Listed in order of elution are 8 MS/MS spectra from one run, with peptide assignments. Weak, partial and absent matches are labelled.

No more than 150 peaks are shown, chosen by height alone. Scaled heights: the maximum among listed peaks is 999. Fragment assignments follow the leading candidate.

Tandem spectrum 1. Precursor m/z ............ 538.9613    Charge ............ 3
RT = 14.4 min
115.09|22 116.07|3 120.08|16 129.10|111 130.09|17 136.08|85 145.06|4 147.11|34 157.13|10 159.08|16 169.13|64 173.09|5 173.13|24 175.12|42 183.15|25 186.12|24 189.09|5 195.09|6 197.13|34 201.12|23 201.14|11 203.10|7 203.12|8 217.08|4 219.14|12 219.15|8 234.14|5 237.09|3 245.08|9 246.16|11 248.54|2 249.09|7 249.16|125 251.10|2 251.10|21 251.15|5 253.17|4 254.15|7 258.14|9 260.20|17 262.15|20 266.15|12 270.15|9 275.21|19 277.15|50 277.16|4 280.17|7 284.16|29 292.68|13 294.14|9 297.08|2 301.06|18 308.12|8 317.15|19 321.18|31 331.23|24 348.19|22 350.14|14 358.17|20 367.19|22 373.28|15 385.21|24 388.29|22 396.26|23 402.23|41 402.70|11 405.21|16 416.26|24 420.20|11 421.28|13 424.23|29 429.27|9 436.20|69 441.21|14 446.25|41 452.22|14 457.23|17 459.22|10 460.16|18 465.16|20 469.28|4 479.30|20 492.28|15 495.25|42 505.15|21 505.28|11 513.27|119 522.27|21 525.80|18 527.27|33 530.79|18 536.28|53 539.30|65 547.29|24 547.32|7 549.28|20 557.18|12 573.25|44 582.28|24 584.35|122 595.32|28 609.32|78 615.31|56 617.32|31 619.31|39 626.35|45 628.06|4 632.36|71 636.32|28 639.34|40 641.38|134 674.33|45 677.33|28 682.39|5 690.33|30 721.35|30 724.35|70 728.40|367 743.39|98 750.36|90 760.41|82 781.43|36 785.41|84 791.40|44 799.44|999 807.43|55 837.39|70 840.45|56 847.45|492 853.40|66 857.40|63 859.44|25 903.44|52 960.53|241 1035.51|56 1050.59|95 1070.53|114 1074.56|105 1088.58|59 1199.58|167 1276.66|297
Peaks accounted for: 147.11: y1+ +K; 275.21: y2+ +K; 388.29: y3+ +L; 632.36: y5+ +DE; 760.41: y6+ +Q; 847.45: y7+ +S; 424.23: y7++; 960.53: y8+ +L; 1088.58: y9+ +Q; 595.32: y10++ +T; 1276.66: y11+ +S; 527.27: b6+; 129.10: y1-H2O+; 130.09: y1-NH3+; 743.39: y6-NH3+; 536.28: y9-NH3++; 115.09: a2+; 266.15: internal PVS-H2O; 284.16: internal PVS; 317.15: internal STQ; 385.21: internal PVST; 460.16: internal SQDE; 513.27: internal PVSTQ; 626.35: internal PVSTQL
Likeliest peptide: AAPVSTQLSQDELKK (confidence 0.99)
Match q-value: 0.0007

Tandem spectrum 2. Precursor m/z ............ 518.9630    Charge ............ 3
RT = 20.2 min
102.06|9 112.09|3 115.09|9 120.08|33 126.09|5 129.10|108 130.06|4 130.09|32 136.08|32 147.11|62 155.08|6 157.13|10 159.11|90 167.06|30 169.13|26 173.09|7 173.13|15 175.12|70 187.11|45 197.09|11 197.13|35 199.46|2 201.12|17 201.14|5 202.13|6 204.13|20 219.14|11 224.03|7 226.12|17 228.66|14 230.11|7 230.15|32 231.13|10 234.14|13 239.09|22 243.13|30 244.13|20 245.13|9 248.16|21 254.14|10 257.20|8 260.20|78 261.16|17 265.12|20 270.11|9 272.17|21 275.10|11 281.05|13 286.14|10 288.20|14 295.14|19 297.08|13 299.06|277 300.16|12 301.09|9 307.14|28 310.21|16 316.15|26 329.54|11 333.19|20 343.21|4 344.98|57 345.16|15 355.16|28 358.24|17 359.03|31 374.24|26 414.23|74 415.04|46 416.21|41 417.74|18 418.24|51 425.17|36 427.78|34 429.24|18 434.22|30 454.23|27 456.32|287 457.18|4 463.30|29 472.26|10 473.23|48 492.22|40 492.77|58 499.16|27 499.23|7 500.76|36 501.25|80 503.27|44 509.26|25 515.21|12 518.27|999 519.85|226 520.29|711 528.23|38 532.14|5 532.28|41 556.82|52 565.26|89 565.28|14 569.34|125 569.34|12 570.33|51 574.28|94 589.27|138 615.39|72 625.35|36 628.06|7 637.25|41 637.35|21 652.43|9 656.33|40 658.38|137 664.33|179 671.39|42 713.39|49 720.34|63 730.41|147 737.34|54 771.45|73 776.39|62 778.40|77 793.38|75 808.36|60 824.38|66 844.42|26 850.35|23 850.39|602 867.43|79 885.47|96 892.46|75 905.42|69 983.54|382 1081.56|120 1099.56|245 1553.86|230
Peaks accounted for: 147.11: y1+ +K; 260.20: y2+ +L; 456.32: y4+ +PV; 228.66: y4++; 658.38: y6+ +SD; 771.45: y7+ +L; 983.54: y9+ +PD; 316.15: b3+ +[Formyl]-SVT; 492.77: b9++; 1099.56: b10+ +D; 129.10: y1-H2O+; 130.09: y1-NH3+; 197.09: b2-H2O+; 1081.56: b10-H2O+; 187.11: a2+; 310.21: internal PVL; 358.24: internal TKK; 528.23: internal PDLSD
Likeliest peptide: [Formyl]-SVTKKPDLSDPVLK (confidence 0.70); alternatively SVT[Formyl]KKPDLSDPVLK (confidence 0.20)

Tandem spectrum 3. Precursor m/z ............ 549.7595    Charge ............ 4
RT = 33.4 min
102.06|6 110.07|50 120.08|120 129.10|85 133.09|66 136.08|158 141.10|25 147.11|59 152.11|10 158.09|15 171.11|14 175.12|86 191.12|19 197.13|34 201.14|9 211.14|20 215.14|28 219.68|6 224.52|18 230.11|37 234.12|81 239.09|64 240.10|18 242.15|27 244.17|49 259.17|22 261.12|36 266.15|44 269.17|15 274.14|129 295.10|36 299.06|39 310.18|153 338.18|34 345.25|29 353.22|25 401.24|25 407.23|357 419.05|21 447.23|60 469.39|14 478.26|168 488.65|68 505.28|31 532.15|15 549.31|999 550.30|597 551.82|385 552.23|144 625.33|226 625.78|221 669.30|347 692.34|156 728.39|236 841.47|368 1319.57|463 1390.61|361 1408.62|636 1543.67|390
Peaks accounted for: 147.11: y1+ +K; 310.18: y2+ +Y; 407.23: y3+ +P; 478.26: y4+ +A; 625.33: y5+ +F; 552.23: b5+; 625.78: b10++; 669.30: b11++ +S; 1408.62: b12+ +A; 129.10: y1-H2O+; 1319.57: b11-H2O+; 1390.61: b12-H2O+; 102.06: a1+; 215.14: a2+; 261.12: internal PY; 110.07: immonium H; 120.08: immonium F; 136.08: immonium Y
Likeliest peptide: [Formyl]-TLHGDHERFESAYFAPYK (confidence 0.85); alternatively another sequence or form (confidence 0.15)

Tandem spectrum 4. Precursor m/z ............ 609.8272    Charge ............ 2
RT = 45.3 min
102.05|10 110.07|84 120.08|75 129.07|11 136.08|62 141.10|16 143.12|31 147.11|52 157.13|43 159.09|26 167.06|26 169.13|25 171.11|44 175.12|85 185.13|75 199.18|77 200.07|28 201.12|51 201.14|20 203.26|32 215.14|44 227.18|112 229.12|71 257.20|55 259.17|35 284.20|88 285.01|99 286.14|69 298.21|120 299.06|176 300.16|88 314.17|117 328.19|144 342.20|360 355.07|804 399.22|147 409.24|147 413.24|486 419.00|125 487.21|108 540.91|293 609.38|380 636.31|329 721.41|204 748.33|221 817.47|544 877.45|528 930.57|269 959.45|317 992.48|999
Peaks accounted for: no ion series assigned
Likeliest peptide: unknown

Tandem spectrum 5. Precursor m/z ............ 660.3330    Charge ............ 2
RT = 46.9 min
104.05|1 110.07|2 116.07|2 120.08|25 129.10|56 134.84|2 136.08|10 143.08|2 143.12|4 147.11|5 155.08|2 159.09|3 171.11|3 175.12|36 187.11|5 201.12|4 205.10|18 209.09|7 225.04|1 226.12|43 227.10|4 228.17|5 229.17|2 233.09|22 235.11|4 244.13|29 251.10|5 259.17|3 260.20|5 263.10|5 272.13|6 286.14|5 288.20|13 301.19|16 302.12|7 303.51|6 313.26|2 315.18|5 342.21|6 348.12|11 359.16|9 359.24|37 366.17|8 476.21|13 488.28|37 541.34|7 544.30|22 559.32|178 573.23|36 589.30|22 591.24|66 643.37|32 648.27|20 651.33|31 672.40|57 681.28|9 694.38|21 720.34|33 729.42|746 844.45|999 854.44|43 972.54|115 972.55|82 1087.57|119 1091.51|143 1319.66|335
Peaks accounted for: 175.12: y1+ +R; 288.20: y2+ +L; 359.24: y3+ +A; 488.28: y4+ +E; 559.32: y5+ +A; 672.40: y6+ +L; 729.42: y7+ +G; 844.45: y8+ +D; 972.55: y9+ +K; 1087.57: y10+ +D; 544.30: y10++; 233.09: b2+ +[Formyl]-GF; 348.12: b3+ +D; 476.21: b4+ +K; 591.24: b5+ +D; 648.27: b6+ +G; 342.21: y3-NH3+; 573.23: b5-H2O+; 205.10: a2+; 651.33: p-H2O++; 1319.66: p+; 143.12: internal GL-CO; 171.11: internal GL; 235.11: internal FD-CO; 244.13: internal DK; 263.10: internal FD; 286.14: internal DGL; 359.16: internal DKD; 120.08: immonium F
Likeliest peptide: [Formyl]-GFDKDGLAEALR (confidence 0.85); alternatively another sequence or form (confidence 0.15)
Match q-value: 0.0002

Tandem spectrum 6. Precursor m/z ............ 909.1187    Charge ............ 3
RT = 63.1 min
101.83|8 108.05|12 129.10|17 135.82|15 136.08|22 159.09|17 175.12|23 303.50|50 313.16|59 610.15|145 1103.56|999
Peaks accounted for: no ion series assigned
Likeliest peptide: unassigned

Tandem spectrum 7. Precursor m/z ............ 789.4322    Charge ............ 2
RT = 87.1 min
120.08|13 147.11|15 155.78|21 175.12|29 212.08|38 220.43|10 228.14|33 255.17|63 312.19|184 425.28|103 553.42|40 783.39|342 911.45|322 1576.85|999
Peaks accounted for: 147.11: y1+ +K; 783.39: y8+; 911.45: y10+ +GA; 255.17: b2+ +[Formyl]-LL; 312.19: b3+ +G; 425.28: b4+ +L
Likeliest peptide: [Formyl]-LLGLEIGAPEAGQGPK (confidence 0.40); alternatively another sequence or form (confidence 0.60)

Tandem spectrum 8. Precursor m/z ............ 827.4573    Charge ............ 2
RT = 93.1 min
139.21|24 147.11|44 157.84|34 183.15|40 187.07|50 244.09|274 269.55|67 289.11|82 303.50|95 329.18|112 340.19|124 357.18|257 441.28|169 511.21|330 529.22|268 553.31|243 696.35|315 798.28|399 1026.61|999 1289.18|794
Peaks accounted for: 147.11: y1+ +K; 1026.61: y10+; 187.07: b2+ +[Formyl]-TG; 244.09: b3+ +G; 357.18: b4+ +L; 529.22: b6+ +GD; 511.21: b6-H2O+; 329.18: a4+; 340.19: internal PIE
Likeliest peptide: [Formyl]-TGGLGDVTGGLPIELVK (confidence 0.40); alternatively another sequence or form (confidence 0.60)

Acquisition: The sample was taken from Chlamydomonas reinhardtii. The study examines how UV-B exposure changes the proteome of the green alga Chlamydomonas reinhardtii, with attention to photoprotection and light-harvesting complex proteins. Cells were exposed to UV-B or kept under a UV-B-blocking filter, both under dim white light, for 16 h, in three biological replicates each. Conditions of this sample: material: cells, membrane-enriched pellet; treatment: UV-B; time: 16 h; medium: High Salt Medium. The proteins had been digested by trypsin. Instrument used: Q Exactive HF.